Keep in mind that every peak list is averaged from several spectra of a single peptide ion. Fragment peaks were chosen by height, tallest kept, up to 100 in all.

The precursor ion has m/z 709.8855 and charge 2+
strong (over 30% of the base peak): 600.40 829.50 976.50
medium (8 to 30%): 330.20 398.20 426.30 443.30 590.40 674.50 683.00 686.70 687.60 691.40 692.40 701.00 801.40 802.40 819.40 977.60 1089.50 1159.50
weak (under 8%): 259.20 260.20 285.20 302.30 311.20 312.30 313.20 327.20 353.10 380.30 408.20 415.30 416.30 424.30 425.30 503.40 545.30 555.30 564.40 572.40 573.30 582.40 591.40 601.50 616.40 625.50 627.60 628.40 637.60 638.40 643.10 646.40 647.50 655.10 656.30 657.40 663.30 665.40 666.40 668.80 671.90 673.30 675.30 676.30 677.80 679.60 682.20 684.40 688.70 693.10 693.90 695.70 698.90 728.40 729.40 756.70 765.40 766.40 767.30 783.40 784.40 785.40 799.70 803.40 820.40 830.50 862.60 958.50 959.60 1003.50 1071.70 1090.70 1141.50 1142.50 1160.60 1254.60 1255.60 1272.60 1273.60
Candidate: SGNAIFTQPSGVLK
Confidence: very high, 99%
Not ruled out: none close
Bonds covered: 7 of 13
Organism: Schizosaccharomyces pombe
Stretches of unproven order: S1-A4, P9-V12
Fragment assignments: {"260.20": "y2", "600.40": "y6", "728.40": "y7", "829.50": "y8", "976.50": "y9", "1089.50": "y10", "545.30": "y10^2", "330.20": "b4", "443.30": "b5", "590.40": "b6", "691.40": "b7", "819.40": "b8", "1159.50": "b12", "1272.60": "b13", "398.20": "y4-H2O", "582.40": "y6-H2O", "958.50": "y9-H2O", "312.30": "b4-H2O", "425.30": "b5-H2O", "426.30": "b5-NH3", "572.40": "b6-H2O", "573.30": "b6-NH3", "673.30": "b7-H2O", "674.50": "b7-NH3", "801.40": "b8-H2O", "1141.50": "b12-H2O", "1254.60": "b13-H2O", "701.00": "parent-H2O^2", "591.40": "b6 M+1", "601.50": "y6 M+1", "692.40": "b7 M+1", "729.40": "y7 M+1", "820.40": "b8 M+1", "830.50": "y8 M+1", "977.60": "y9 M+1", "1090.70": "y10 M+1", "1273.60": "b13 M+1"}

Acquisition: Derived from Schizosaccharomyces pombe. The spectra were recorded with CID fragmentation. MS2 resolution: low (0.5 m/z tolerance).